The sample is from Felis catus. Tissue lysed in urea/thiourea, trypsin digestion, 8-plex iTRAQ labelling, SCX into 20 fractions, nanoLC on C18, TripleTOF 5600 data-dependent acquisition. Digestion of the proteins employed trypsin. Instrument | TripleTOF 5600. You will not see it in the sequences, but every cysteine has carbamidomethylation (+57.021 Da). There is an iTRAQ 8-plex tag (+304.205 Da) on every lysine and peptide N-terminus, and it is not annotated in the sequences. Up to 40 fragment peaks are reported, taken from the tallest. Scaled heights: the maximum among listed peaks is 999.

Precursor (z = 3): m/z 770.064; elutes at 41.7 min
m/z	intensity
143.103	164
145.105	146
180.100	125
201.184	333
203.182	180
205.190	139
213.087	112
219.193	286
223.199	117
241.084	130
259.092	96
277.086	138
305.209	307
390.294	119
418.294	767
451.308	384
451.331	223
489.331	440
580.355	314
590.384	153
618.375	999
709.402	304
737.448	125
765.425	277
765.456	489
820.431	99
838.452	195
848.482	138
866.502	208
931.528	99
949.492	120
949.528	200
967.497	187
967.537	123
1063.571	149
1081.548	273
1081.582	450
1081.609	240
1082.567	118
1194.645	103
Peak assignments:
618.375: b3
418.294: b1
765.456: b4
1081.582: b7
489.331: b2
580.355: y2
305.209: whole tag
709.402: y3
866.502: b5
949.528: b6-H2O
838.452: y4
967.497: y5
590.384: a3
1063.571: b7-H2O
848.482: b5-H2O
277.086: internal M(ox)E
737.448: a4
967.537: b6
949.492: y5-H2O
390.294: a1
1194.645: b8
820.431: y4-H2O
259.092: internal EE
Potential peptides: {"IAEFTTNLM(ox)EEEEK": "confident, 99%"}
Molecular formula: C86[13C]14H162N22[15N]2O35S
Calculated monoisotopic mass: 2307.1766 Da
Intensity explained: 65%
Cleavages seen: 12 of 13
Protein match: Myosin-9 (MYH9, A0ABI7YXZ1)
Position in protein: 1022-1035
Neutral mass: 2307.170 Da